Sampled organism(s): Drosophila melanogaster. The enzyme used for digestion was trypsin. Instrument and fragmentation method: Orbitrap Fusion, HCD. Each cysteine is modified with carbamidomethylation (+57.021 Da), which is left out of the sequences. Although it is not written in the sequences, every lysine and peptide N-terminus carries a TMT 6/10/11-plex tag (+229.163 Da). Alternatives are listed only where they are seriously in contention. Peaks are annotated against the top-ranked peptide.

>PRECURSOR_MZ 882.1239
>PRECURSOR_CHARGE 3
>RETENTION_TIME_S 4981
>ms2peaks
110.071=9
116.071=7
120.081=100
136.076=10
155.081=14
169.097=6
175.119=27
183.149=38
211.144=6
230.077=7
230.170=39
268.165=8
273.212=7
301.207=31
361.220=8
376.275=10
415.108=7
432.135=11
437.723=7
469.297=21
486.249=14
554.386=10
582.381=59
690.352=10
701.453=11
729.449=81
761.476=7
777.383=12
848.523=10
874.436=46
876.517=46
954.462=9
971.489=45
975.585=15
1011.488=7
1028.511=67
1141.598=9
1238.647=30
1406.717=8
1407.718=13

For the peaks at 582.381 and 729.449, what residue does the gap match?
The interval measures 147.068 and matches phenylalanine (F), residue mass 147.068.

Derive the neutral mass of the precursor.
2643.350 Da, the result of (m/z minus 1.00728) times 3.

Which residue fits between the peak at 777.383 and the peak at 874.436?
The gap comes to 97.053. The residue that fits is proline (P), residue mass 97.053.

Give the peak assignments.
120.081: imm. F
155.081: internal-GP
169.097: internal-PA
175.119: y1
183.149: internal-PI-28
211.144: internal-PI
230.077: internal-DN
230.170: whole tag
268.165: internal-PIG
273.212: a1
301.207: b1
361.220: y3
432.135: internal-SDND
437.723: y8^2+
469.297: b3
486.249: y9^2+
554.386: a4
582.381: b4
690.352: y6
701.453: a5
729.449: b5
777.383: y7
848.523: a6
874.436: y8
876.517: b6
954.462: y9-17
971.489: y9
975.585: b7
1011.488: y10-17
1028.511: y10
1141.598: y11
1238.647: y12
1406.717: b11
1407.718: b11 13C

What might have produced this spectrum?
APALFFVSDNDPIGPPSSNQSVR (prob. 99%)

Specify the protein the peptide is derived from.
LD15586p (l(2)k09913, Q7K274), residues 311 to 333.

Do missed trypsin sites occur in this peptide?
Zero missed sites.

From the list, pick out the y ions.
y1, y3, y6, y7, y8, y9, y10, y11 and y12.

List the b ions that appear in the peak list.
b1, b3, b4, b5, b6, b7 and b11.